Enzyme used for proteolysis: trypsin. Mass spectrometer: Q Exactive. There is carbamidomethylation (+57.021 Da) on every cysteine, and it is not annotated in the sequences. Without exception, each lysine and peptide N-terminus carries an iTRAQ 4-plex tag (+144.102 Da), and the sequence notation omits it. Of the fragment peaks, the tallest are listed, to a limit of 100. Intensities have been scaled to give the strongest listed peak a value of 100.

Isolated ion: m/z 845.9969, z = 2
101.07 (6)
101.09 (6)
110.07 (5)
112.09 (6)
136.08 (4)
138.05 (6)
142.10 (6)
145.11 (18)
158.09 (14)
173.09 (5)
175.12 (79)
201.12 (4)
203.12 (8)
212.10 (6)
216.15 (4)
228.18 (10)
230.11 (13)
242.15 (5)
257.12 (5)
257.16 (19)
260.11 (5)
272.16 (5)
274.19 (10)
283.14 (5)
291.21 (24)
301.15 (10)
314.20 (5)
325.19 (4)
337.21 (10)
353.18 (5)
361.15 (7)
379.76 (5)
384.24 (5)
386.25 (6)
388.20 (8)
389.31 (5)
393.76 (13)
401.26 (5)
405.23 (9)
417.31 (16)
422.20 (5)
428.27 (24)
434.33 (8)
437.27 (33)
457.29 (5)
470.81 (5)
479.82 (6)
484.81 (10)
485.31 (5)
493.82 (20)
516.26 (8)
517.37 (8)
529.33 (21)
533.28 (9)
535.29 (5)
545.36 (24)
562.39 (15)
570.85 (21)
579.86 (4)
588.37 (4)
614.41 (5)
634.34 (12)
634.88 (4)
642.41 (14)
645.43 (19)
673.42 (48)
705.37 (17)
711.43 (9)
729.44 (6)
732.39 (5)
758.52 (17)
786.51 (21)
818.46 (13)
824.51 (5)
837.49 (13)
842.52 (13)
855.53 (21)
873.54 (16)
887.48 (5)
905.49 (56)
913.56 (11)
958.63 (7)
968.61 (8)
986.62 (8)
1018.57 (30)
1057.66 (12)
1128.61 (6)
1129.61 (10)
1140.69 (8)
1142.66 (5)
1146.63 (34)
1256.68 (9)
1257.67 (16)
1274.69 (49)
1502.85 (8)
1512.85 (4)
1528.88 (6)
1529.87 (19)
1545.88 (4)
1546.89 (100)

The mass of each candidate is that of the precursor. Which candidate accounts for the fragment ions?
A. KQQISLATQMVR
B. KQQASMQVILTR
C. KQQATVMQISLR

KQQISLATQMVR (A). Ion types: b and y; matched: 21 for A, 7 for B and 7 for C.

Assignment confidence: 99%
Explained peaks:
y1	175.12
y2	274.19
y3	405.23
y4	533.28
y5	634.34
y6	705.37
y7	818.46
y8	905.49
y9	1018.57
y10	1146.63
y11	1274.69
b1	417.31
b2	545.36
b3	673.42
b4	786.51
b5	873.54
b6	986.62
b6²⁺	493.82
b7	1057.66
b7²⁺	529.33
b8²⁺	579.86
y1-NH3	158.09
y2-NH3	257.16
y3-NH3	388.20
y4-NH3	516.26
y8-H2O	887.48
y10-H2O	1128.61
y10-NH3	1129.61
y11-H2O	1256.68
y11-NH3	1257.67
b5-H2O	855.53
b6-H2O	968.61
b6-H2O²⁺	484.81
b6-NH3²⁺	485.31
b8-H2O	1140.69
b8-H2O²⁺	570.85
b9-H2O²⁺	634.88
a1	389.31
a2	517.37
a3	645.43
a4	758.52
a6	958.63
precursor-NH3²⁺	837.49
internal AT	173.09
internal IS	201.12
internal TQ-H2O	212.10
internal TQ	230.11
internal QI	242.15
internal QQ	257.12
internal QM	260.11
internal SLA	272.16
internal ATQ-H2O	283.14
internal ATQ	301.15
internal TQM	361.15
Imm-Q	101.07
Imm-R-NH3	112.09
intact tag	145.11